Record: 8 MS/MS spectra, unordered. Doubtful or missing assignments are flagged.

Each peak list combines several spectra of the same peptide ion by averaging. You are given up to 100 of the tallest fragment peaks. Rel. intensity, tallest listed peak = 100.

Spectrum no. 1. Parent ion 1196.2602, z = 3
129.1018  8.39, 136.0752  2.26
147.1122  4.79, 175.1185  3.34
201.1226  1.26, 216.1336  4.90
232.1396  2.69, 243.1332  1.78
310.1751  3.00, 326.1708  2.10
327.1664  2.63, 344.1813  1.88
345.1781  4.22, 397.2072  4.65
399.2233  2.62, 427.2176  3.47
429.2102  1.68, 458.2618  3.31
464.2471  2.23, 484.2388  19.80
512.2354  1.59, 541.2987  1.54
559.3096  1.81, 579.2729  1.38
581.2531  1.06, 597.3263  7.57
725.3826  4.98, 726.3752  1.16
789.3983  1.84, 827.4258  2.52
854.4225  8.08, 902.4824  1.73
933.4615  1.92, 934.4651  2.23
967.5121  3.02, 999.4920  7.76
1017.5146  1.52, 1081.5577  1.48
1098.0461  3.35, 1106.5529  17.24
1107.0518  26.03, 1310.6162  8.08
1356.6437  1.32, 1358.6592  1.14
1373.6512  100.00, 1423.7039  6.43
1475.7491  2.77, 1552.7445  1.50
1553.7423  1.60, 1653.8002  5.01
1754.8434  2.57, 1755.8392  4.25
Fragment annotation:
m/z 147.11: y1 +K
m/z 310.18: y2 +Y
m/z 397.21: y3 +S
m/z 484.24: y4 +S
m/z 597.33: y5 +I
m/z 725.38: y6 +Q
m/z 854.42: y7 +E
m/z 967.51: y8 +I
m/z 1081.56: y9 +N
m/z 1310.62: y11 +DN
m/z 1423.70: y12 +I
m/z 1552.74: y13 +E
m/z 1653.80: y14 +T
m/z 1754.84: y15 +T
m/z 934.47: y16(2+) +L
m/z 1106.55: y19(2+) +SKE
m/z 429.21: b7(2+)
m/z 129.10: y1-H2O
m/z 1098.05: y19-NH3(2+)
m/z 327.17: b6-H2O(2+)
m/z 1358.66: b11-NH3
m/z 326.17: ELT-H2O internal
m/z 344.18: ELT internal
m/z 345.18: EKS internal
m/z 458.26: SKEL internal
m/z 136.08: Y immonium
m/z 726.38: y6 M+1
m/z 1107.05: y19(2+) M+1
m/z 1553.74: y13 M+1
m/z 1755.84: y15 M+1
Proposed peptide: RKDAEAWFNEKSKELTTEIDNNIEQISSYK
Match confidence: confident, 99%
Formula: C156H244N42O55
Protein's organism: Homo sapiens

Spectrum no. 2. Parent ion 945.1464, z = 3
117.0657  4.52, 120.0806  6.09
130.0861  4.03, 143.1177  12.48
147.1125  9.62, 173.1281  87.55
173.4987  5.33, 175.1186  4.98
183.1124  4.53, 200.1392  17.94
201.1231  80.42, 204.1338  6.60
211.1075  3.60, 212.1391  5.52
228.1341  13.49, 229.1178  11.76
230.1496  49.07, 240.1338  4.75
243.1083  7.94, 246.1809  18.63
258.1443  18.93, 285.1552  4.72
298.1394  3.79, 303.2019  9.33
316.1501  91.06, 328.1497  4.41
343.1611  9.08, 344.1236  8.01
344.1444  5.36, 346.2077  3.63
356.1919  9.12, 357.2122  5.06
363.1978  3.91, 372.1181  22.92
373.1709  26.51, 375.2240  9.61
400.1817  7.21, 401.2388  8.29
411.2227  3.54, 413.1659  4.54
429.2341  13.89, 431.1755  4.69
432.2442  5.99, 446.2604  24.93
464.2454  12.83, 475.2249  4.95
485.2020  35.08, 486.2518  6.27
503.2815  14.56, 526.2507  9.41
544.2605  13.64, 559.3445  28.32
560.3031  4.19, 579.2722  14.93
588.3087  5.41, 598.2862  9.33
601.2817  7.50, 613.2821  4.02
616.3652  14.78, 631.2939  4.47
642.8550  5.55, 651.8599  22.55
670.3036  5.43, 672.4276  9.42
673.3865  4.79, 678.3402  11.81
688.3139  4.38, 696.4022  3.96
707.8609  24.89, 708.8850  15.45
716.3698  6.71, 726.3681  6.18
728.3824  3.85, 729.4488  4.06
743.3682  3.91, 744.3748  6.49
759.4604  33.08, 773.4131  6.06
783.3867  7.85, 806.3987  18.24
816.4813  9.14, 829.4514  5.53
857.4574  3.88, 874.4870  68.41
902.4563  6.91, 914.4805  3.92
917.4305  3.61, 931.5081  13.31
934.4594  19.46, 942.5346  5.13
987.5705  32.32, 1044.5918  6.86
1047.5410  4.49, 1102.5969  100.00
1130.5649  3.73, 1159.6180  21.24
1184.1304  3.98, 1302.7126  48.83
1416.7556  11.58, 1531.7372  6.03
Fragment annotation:
m/z 147.11: y1 +K
m/z 246.18: y2 +V
m/z 375.22: y3 +E
m/z 446.26: y4 +A
m/z 559.34: y5 +I
m/z 672.43: y6 +I
m/z 759.46: y7 +S
m/z 874.49: y8 +D
m/z 987.57: y9 +L
m/z 1102.60: y10 +D
m/z 857.46: y15(2+)
m/z 373.17: b4
m/z 130.09: y1-NH3
m/z 357.21: y3-H2O
m/z 429.23: y4-NH3
m/z 298.14: LDS-H2O internal
m/z 316.15: LDS internal
m/z 343.16: NLD internal
m/z 344.12: DNN internal
m/z 344.14: DLD internal
m/z 431.18: DLDS internal
Proposed peptide: VGDTSVVLSM[Oxidation]DNNRNLDLDSIIAEVK
Match confidence: fairly confident, 90%
Formula: C118H201N33O45S
Protein's organism: Homo sapiens

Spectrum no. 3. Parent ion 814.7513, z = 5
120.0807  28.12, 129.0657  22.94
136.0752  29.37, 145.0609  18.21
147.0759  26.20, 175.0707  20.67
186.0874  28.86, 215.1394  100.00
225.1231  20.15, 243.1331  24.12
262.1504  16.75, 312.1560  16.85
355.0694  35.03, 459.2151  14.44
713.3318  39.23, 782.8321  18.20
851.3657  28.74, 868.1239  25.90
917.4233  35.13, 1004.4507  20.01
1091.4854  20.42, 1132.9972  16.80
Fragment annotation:
m/z 262.15: y2 +SR
m/z 713.33: y6
m/z 917.42: y8 +GF
m/z 459.22: y8(2+)
m/z 1004.45: y9 +S
m/z 1091.49: y10 +S
m/z 782.83: y16(2+)
m/z 851.37: y17(2+) +H
m/z 1133.00: y23(2+)
m/z 243.13: b2 +EL
m/z 225.12: b2-H2O
m/z 312.16: b3-H2O
m/z 215.14: a2
m/z 145.06: SG internal
m/z 147.08: SS-CO internal
m/z 175.07: SS internal
m/z 186.09: GQ internal
m/z 120.08: F immonium
Proposed peptide: ELSSGQSSSFGQHGSGSGQSSGFGQHGSGSGQSSGFGQHESR
Match confidence: tentative, 60%

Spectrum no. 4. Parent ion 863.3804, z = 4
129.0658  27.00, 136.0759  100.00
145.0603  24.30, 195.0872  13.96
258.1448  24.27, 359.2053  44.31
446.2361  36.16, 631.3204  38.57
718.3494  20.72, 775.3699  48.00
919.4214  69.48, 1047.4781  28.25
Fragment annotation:
m/z 359.21: y3 +PSR
m/z 446.24: y4 +S
m/z 631.32: y6 +GQ
m/z 718.35: y7 +S
m/z 775.37: y8 +G
m/z 919.42: y10 +GS
m/z 1047.48: y11 +Q
m/z 129.07: b2 +GA
m/z 145.06: SG internal
m/z 195.09: HG internal
m/z 136.08: Y immonium
Proposed peptide: GATSGQSSSHGQHGSGSSQSSRYGQQGSGSGQSPSR
Match confidence: tentative, 60%

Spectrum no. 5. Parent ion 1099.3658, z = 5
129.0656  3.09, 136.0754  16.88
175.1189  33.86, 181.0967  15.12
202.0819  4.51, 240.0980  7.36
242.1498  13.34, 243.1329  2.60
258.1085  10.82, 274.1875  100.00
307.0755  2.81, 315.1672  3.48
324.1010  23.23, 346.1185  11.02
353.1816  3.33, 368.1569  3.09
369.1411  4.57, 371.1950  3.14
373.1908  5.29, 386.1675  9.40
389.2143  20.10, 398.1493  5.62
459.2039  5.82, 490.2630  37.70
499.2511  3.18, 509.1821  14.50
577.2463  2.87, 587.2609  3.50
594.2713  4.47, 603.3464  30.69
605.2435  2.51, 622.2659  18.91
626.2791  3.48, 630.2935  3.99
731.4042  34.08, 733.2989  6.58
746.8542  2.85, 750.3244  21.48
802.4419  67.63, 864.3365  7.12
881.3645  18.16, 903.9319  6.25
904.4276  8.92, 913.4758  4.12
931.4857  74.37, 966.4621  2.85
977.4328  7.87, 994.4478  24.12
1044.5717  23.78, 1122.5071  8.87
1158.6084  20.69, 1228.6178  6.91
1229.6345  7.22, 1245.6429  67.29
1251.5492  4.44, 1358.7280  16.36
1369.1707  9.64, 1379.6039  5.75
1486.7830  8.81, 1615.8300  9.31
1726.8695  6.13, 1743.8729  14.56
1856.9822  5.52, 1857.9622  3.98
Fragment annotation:
m/z 175.12: y1 +R
m/z 274.19: y2 +V
m/z 389.21: y3 +D
m/z 490.26: y4 +T
m/z 603.35: y5 +I
m/z 731.40: y6 +Q
m/z 802.44: y7 +A
m/z 931.49: y8 +E
m/z 1044.57: y9 +L
m/z 1158.61: y10 +N
m/z 1245.64: y11 +S
m/z 1358.73: y12 +I
m/z 1486.78: y13 +Q
m/z 1615.83: y14 +E
m/z 1743.87: y15 +Q
m/z 1856.98: y16 +I
m/z 243.13: b2 +EI
m/z 913.48: y8-H2O
m/z 1228.62: y11-NH3
m/z 1726.87: y15-NH3
m/z 202.08: SN internal
m/z 240.10: QE-H2O internal
m/z 242.15: LQ internal
m/z 258.11: QE internal
m/z 315.17: ISN internal
m/z 324.10: YC[Carbamidomethyl] internal
m/z 346.12: EDT internal
m/z 353.18: ELQ-H2O internal
m/z 368.16: QEQ-H2O internal
m/z 371.20: ELQ internal
m/z 386.17: QEQ internal
m/z 459.20: LEDT internal
m/z 499.25: IQEQ internal
m/z 509.18: YC[Carbamidomethyl]GQ internal
m/z 136.08: Y immonium
m/z 1229.63: y11-NH3 M+1
m/z 1857.96: y16 M+1
Proposed peptide: EIELQSQLSKKAALEKSLEDTKNRYC[Carbamidomethyl]GQLQM[Oxidation]IQEQISNLEAQITDVR
Match confidence: fairly confident, 90%
Formula: C232H391N67O82S2
Protein's organism: Homo sapiens

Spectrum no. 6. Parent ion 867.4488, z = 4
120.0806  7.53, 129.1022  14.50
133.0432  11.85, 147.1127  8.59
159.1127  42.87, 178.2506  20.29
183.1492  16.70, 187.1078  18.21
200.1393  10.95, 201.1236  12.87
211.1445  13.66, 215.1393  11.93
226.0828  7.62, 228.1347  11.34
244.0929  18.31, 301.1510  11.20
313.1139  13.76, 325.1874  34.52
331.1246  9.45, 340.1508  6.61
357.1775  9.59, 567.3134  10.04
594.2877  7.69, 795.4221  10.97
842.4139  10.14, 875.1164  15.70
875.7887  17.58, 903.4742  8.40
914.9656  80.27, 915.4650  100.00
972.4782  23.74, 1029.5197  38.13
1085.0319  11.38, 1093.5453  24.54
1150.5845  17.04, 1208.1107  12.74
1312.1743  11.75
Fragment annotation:
m/z 147.11: y1 +K
m/z 903.47: y7
m/z 914.97: y15(2+)
m/z 972.48: y16(2+) +D
m/z 1093.55: y18(2+) +EI
m/z 1312.17: y22(2+)
m/z 875.12: y22(3+)
m/z 187.11: b2 +SV
m/z 301.15: b3 +N
m/z 129.10: y1-H2O
m/z 1085.03: y18-NH3(2+)
m/z 159.11: a2
m/z 313.11: NES-H2O internal
m/z 325.19: PLN internal
m/z 331.12: NES internal
m/z 357.18: NLE internal
m/z 567.31: PLNLE internal
m/z 133.04: C(cam) immonium
m/z 915.47: y15(2+) M+1
Proposed peptide: SVNESLLTPLNLEIDPNAQC[Carbamidomethyl]VKQEEKEQIK
Match confidence: fairly confident, 90%
Formula: C148H248N40O53S

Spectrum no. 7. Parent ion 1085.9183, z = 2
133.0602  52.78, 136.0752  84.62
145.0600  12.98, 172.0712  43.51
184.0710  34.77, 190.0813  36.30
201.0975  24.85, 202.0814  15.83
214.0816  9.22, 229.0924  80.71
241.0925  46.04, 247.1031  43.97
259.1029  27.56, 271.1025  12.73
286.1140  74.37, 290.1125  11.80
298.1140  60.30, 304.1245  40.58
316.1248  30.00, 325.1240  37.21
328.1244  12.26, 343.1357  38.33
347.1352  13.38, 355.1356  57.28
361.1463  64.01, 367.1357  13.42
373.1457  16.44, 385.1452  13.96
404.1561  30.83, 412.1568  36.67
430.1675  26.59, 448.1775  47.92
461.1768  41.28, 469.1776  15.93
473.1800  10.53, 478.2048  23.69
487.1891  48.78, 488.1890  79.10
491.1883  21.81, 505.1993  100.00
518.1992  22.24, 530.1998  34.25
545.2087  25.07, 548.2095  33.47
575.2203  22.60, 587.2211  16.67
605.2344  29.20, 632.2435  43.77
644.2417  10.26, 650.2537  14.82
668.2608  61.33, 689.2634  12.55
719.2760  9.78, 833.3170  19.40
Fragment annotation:
m/z 133.06: y2 +GG
m/z 190.08: y3 +G
m/z 247.10: y4 +G
m/z 304.12: y5 +G
m/z 361.15: y6 +G
m/z 448.18: y7 +S
m/z 505.20: y8 +G
m/z 668.26: y9 +Y
m/z 172.07: b3 +GGG
m/z 229.09: b4 +G
m/z 286.11: b5 +G
m/z 343.14: b6 +G
m/z 650.25: b9 +YGS
m/z 430.17: y7-H2O
m/z 487.19: y8-H2O
m/z 325.12: b6-H2O
m/z 488.19: b7-H2O
m/z 545.21: b8-H2O
m/z 632.24: b9-H2O
m/z 689.26: b10-H2O
m/z 833.32: b12-H2O
m/z 201.10: a4
m/z 145.06: GS internal
m/z 184.07: GSG-H2O internal
m/z 202.08: GSG internal
m/z 259.10: GSGG internal
m/z 136.08: Y immonium
Proposed peptide: GGGGGGYGSGGSSYGSGGGSYGSGGGGGG
Match confidence: fairly confident, 90%
Formula: C85H119N29O39
Protein's organism: Homo sapiens

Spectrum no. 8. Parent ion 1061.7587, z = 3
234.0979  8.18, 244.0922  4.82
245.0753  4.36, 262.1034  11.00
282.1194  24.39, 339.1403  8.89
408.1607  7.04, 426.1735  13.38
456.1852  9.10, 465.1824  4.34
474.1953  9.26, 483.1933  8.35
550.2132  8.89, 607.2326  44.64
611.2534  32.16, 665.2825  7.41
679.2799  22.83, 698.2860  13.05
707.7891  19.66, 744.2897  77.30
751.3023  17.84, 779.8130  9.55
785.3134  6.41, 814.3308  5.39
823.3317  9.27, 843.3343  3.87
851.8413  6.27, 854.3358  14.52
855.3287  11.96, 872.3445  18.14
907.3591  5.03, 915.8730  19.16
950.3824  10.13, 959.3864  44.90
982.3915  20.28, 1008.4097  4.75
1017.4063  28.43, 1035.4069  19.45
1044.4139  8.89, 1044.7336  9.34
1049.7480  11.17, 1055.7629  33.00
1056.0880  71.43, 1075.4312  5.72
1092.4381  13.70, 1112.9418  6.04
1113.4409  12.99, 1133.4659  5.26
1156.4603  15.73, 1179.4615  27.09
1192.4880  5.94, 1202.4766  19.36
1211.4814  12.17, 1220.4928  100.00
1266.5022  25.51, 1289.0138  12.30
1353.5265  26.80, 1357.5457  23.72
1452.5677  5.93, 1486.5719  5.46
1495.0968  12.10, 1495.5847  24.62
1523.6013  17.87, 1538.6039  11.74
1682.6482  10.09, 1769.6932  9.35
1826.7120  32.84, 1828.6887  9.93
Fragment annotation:
m/z 262.10: y2 +QD
m/z 550.21: y6
m/z 607.23: y7 +G
m/z 744.29: y8 +H
m/z 959.39: y10 +SQ
m/z 1179.46: y12 +GY
m/z 1266.50: y13 +S
m/z 1353.53: y14 +S
m/z 1538.60: y16 +GQ
m/z 1682.65: y18 +GS
m/z 1769.69: y19 +S
m/z 1826.71: y20 +G
m/z 982.39: y21(2+) +H
m/z 1495.10: y32(2+)
m/z 1523.60: y33(2+) +G
m/z 282.12: b3 +HGS
m/z 339.14: b4 +G
m/z 426.17: b5 +S
m/z 483.19: b6 +G
m/z 611.25: b7 +Q
m/z 698.29: b8 +S
m/z 785.31: b9 +S
m/z 872.34: b10 +S
m/z 1035.41: b11 +Y
m/z 1092.44: b12 +G
m/z 1220.49: b13 +Q
m/z 1357.55: b14 +H
m/z 679.28: b14(2+)
m/z 707.79: b15(2+) +G
m/z 751.30: b16(2+) +S
m/z 779.81: b17(2+) +G
m/z 823.33: b18(2+) +S
m/z 851.84: b19(2+) +G
m/z 915.87: b20(2+) +Q
m/z 1112.94: b24(2+)
m/z 1156.46: b25(2+) +S
m/z 1289.01: b27(2+) +QH
m/z 244.09: y2-H2O
m/z 245.08: y2-NH3
m/z 1486.57: y32-NH3(2+)
m/z 408.16: b5-H2O
m/z 465.18: b6-H2O
m/z 854.34: b10-H2O
m/z 855.33: b10-NH3
m/z 1017.41: b11-H2O
m/z 1202.48: b13-H2O
m/z 814.33: b18-H2O(2+)
m/z 843.33: b19-NH3(2+)
m/z 907.36: b20-NH3(2+)
m/z 950.38: b21-H2O(2+)
m/z 1211.48: b26-H2O(2+)
m/z 1452.57: b32-H2O(2+)
m/z 1192.49: a13
m/z 1055.76: precursor-H2O(3+)
m/z 1056.09: precursor-NH3(3+)
m/z 1113.44: b24(2+) M+1
m/z 1495.58: y32(2+) M+1
Proposed peptide: HGSGSGQSSSYGQHGSGSGQSSGYSQHGSGSGQD
Match confidence: confident, 99%
Formula: C123H179N45O56
Protein's organism: Homo sapiens

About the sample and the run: Sample species: Homo sapiens. The fragments were produced by HCD.